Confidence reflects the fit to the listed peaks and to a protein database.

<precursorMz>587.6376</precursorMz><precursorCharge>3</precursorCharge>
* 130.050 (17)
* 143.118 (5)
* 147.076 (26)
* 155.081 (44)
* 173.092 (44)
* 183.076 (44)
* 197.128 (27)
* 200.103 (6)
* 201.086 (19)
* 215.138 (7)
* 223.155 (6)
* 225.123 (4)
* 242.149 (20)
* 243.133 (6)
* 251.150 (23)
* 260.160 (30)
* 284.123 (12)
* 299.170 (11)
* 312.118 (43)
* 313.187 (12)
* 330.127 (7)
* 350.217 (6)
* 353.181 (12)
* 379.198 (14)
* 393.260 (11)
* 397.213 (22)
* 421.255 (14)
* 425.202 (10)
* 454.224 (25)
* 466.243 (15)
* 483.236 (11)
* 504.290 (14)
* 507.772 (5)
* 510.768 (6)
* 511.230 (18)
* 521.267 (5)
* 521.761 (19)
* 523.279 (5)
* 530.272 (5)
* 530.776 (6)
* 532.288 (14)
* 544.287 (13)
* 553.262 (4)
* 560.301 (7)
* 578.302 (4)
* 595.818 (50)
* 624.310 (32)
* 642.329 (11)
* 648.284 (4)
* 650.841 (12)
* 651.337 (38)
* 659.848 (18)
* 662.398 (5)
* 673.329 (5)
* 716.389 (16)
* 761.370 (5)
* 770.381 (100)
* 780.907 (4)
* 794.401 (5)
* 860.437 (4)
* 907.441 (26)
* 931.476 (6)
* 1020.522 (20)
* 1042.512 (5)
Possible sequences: {"EAELQAVLHPEFHIQ": "99%"}
Theoretical neutral mass: 1759.8893 Da
Bonds covered: 12 of 14
Species: Homo sapiens
Order taken from the database: E1-A2, F12-H13
Matched peaks: 130.050 -> y1-NH3, 147.076 -> y1, 173.092 -> a2, 183.076 -> b2-H2O, 200.103 -> QA internal, 201.086 -> b2, 223.155 -> LH-CO internal, 242.149 -> y2-H2O, 243.133 -> y2-NH3, 251.150 -> LH internal, 260.160 -> y2, 299.170 -> QAV internal, 312.118 -> b3-H2O, 313.187 -> LQA internal, 330.127 -> b3, 350.217 -> VLH internal, 421.255 -> AVLH internal, 425.202 -> b4-H2O, 454.224 -> y7++, 510.768 -> y8++, 511.230 -> HPEF internal, 544.287 -> y4, 553.262 -> b5-H2O, 560.301 -> y9++, 595.818 -> y10++, 624.310 -> PEFHI internal, 650.841 -> y11-H2O++, 651.337 -> y11-NH3++, 659.848 -> y11++, 673.329 -> y5, 716.389 -> y12++, 770.381 -> y6, 780.907 -> y13++, 907.441 -> y7, 1020.522 -> y8

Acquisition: Derived from Homo sapiens. Fragment ions were generated by HCD.